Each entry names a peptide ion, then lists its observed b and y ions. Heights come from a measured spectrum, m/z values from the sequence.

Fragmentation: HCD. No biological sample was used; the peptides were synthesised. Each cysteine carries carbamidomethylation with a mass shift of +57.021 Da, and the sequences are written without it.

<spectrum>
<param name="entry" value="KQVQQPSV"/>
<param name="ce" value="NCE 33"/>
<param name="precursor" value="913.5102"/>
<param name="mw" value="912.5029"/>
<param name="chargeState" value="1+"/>
<peak_mz>205.118 257.161 302.171 356.229 430.230 484.288 558.288 612.346 709.399 796.431</peak_mz>
<i>0.250 0.310 0.960 0.300 0.210 0.420 0.070 1.000 0.100 0.090</i>
<ann>"y2" "b2" "y3" "b3" "y4" "b4" "y5" "b5" "b6" "b7"</ann>
</spectrum>

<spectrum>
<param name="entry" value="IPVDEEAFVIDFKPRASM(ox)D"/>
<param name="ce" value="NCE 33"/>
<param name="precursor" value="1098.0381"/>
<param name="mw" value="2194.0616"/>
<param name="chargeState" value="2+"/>
<peak_mz>211.144 310.213 425.239 554.282 595.250 647.827 683.325 692.303 721.361 754.362 756.879 820.398 821.401 885.922 901.430 943.435 967.467 992.970 1000.499 1041.496 1082.494 1113.583 1195.578 1228.610 1294.646 1441.714 1512.752 1641.794 1770.837 1885.864</peak_mz>
<i>0.650 0.160 0.320 0.300 0.040 0.030 0.420 0.840 0.060 0.450 0.060 0.320 0.110 0.080 0.300 0.130 0.860 0.060 0.380 0.520 0.790 0.080 1.000 0.110 0.590 0.460 0.240 0.110 0.050 0.070</i>
<ann>"b2" "b3" "b4" "b5" "y5" "y11 2+" "b6" "y6" "y12 2+" "b7" "y13 2+" "y7" "y14 2+" "y15 2+" "b8" "y16 2+" "y8" "y17 2+" "b9" "y18 2+" "y9" "b10" "y10" "b11" "y11" "y12" "y13" "y14" "y15" "y16"</ann>
</spectrum>

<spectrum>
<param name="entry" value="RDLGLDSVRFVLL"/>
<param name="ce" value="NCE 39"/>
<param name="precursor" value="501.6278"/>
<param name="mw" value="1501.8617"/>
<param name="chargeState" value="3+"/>
<peak_mz>132.102 245.186 272.135 385.219 442.241 506.780 555.325 580.315 629.849 647.424 670.352 686.391 757.384 833.524 856.452 948.551</peak_mz>
<i>0.330 0.100 0.080 0.030 0.210 1.000 0.080 0.430 0.360 0.030 0.250 0.070 0.070 0.030 0.050 0.020</i>
<ann>"y1" "y2" "b2" "b3" "b4" "b9 2+" "b5" "b10 2+" "b11 2+" "y5" "b6" "b12 2+" "b7" "y7" "b8" "y8"</ann>
</spectrum>

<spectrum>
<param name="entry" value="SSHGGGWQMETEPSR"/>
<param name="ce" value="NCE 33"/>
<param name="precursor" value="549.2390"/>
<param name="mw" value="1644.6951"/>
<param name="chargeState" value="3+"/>
<peak_mz>175.119 180.106 262.151 312.130 335.141 359.204 369.152 399.170 426.173 483.195 488.246 589.294 669.274 718.337 797.333 849.377 928.373</peak_mz>
<i>0.160 0.070 0.050 0.130 0.290 0.820 0.050 0.140 0.030 0.190 0.230 1.000 0.320 0.620 0.510 0.640 0.090</i>
<ann>"y1" "y3 2+" "y2" "b3" "b7 2+" "y3" "b4" "b8 2+" "b5" "b6" "y4" "y5" "b7" "y6" "b8" "y7" "b9"</ann>
</spectrum>

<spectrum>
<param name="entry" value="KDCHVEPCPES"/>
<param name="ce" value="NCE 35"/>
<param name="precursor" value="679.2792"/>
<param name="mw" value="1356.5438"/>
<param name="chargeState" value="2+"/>
<peak_mz>235.092 244.129 332.145 385.169 404.160 433.695 492.176 513.710 541.219 562.237 589.229 626.758 640.287 718.271 769.330 866.383 1026.413 1229.456</peak_mz>
<i>0.040 0.030 1.000 0.050 0.030 0.090 0.080 0.270 0.100 0.080 0.220 0.180 0.340 0.040 0.530 0.060 0.510 0.030</i>
<ann>"y2" "b2" "y3" "b6 2+" "b3" "b7 2+" "y4" "b8 2+" "b4" "b9 2+" "y5" "b10 2+" "b5" "y6" "b6" "b7" "b8" "y10"</ann>
</spectrum>

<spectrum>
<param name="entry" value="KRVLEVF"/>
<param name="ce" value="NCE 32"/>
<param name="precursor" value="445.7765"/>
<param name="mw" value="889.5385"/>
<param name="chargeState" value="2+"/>
<peak_mz>166.086 265.155 285.203 313.703 363.237 384.272 497.356 626.398 725.467 762.451</peak_mz>
<i>0.630 0.090 0.030 0.140 0.110 0.030 0.110 1.000 0.250 0.010</i>
<ann>"y1" "y2" "b2" "b5 2+" "b6 2+" "b3" "b4" "b5" "b6" "y6"</ann>
</spectrum>

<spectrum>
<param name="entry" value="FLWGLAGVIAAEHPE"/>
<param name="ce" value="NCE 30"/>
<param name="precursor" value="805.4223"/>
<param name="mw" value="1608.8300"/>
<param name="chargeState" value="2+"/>
<peak_mz>148.060 245.113 261.160 382.172 447.239 504.261 511.215 582.252 617.345 653.289 675.346 688.382 745.403 766.373 844.472 865.441 922.463 993.500 1028.593 1106.584 1163.605 1349.685 1365.731</peak_mz>
<i>0.050 0.410 0.270 0.440 0.100 0.580 0.140 0.290 0.180 0.440 0.090 0.140 0.100 0.570 0.080 0.170 1.000 0.920 0.020 0.270 0.650 0.220 0.030</i>
<ann>"y1" "y2" "b2" "y3" "b3" "b4" "y4" "y5" "b5" "y6" "y13 2+" "b6" "b7" "y7" "b8" "y8" "y9" "y10" "b10" "y11" "y12" "y13" "b13"</ann>
</spectrum>

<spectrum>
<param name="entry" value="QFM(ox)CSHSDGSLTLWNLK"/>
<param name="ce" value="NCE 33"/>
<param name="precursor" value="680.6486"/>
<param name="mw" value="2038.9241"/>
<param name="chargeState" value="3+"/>
<peak_mz>147.113 260.197 276.134 374.240 423.170 560.319 673.403 685.857 729.373 774.451 809.388 882.906 887.535 956.440 974.567 1031.588 1146.615 1233.647 1370.706</peak_mz>
<i>0.330 0.370 0.060 0.550 0.090 0.970 0.600 0.100 0.040 1.000 0.150 0.170 0.210 0.080 0.090 0.200 0.120 0.200 0.030</i>
<ann>"y1" "y2" "b2" "y3" "b3" "y4" "y5" "y12 2+" "y13 2+" "y6" "y14 2+" "y15 2+" "y7" "y16 2+" "y8" "y9" "y10" "y11" "y12"</ann>
</spectrum>

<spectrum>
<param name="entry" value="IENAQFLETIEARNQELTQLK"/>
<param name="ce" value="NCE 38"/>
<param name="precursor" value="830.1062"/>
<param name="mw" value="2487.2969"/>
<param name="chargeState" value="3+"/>
<peak_mz>147.113 243.134 260.197 357.177 388.255 428.214 489.303 600.838 602.387 772.426 859.488 893.489 1200.670 1329.712 1543.844 1672.886 1785.970</peak_mz>
<i>0.480 1.000 0.380 0.260 0.100 0.110 0.190 0.060 0.090 0.080 0.050 0.050 0.110 0.110 0.130 0.080 0.060</i>
<ann>"y1" "b2" "y2" "b3" "y3" "b4" "y4" "y10 2+" "y5" "y13 2+" "y7" "y15 2+" "y10" "y11" "y13" "y14" "y15"</ann>
</spectrum>

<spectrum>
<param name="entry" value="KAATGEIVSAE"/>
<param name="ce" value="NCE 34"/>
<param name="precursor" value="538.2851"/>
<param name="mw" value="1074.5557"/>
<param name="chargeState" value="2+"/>
<peak_mz>148.060 200.139 219.098 271.176 306.130 336.190 372.224 385.724 405.198 429.246 558.288 671.372 770.441 857.473 928.510</peak_mz>
<i>1.000 0.010 0.510 0.030 0.190 0.020 0.040 0.020 0.040 0.070 0.320 0.530 0.370 0.190 0.110</i>
<ann>"y1" "b2" "y2" "b3" "y3" "b7 2+" "b4" "b8 2+" "y4" "b5" "b6" "b7" "b8" "b9" "b10"</ann>
</spectrum>

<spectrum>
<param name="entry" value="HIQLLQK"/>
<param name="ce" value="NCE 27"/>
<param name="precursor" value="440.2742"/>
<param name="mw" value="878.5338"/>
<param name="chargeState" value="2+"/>
<peak_mz>147.113 246.650 251.150 275.171 303.192 367.221 379.209 388.255 492.293 501.340 605.377 629.398 733.436 742.482</peak_mz>
<i>0.570 0.030 1.000 0.290 0.090 0.030 0.270 0.180 0.910 0.160 0.920 0.960 0.410 0.720</i>
<ann>"y1" "b4 2+" "b2" "y2" "b5 2+" "b6 2+" "b3" "y3" "b4" "y4" "b5" "y5" "b6" "y6"</ann>
</spectrum>

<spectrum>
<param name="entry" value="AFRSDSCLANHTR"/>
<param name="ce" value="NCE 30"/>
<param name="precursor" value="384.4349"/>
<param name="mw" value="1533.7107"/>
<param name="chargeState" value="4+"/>
<peak_mz>175.119 188.111 200.107 207.116 219.113 264.138 276.167 289.140 291.145 299.656 332.656 356.198 375.214 413.226 436.214 439.542 462.246 479.730 488.565 527.268 577.273 580.759 598.306 664.305 711.390 824.336 937.420</peak_mz>
<i>0.270 0.020 0.030 0.190 0.050 0.190 0.290 0.030 0.180 0.300 0.040 0.260 0.060 0.380 0.080 0.100 0.050 0.060 0.190 0.810 0.280 0.010 1.000 0.140 0.210 0.050 0.030</i>
<ann>"y1" "b3 2+" "y5 3+" "y3 2+" "b2" "y4 2+" "y2" "b5 2+" "y7 3+" "y5 2+" "b6 2+" "y6 2+" "b3" "y3" "y7 2+" "y11 3+" "b4" "y8 2+" "y12 3+" "y4" "b5" "y10 2+" "y5" "b6" "y6" "b7" "b8"</ann>
</spectrum>

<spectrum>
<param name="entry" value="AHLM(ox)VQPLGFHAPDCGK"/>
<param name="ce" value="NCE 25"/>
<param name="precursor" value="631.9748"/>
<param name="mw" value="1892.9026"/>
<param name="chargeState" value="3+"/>
<peak_mz>209.103 322.187 364.165 392.674 469.223 576.245 599.787 624.321 647.282 659.840 696.350 713.351 765.880 784.341 786.869 843.411 988.431 1110.576 1198.567</peak_mz>
<i>0.800 0.300 0.200 0.200 0.100 0.400 0.300 0.200 0.300 0.300 0.300 0.200 0.200 0.100 0.400 1.000 0.200 0.100 0.200</i>
<ann>"b2" "b3" "y3" "y7 2+" "b4" "y5" "y11 2+" "b11 2+" "y6" "b12 2+" "b6" "y13 2+" "b14 2+" "y7" "y14 2+" "y15 2+" "y9" "b10" "y11"</ann>
</spectrum>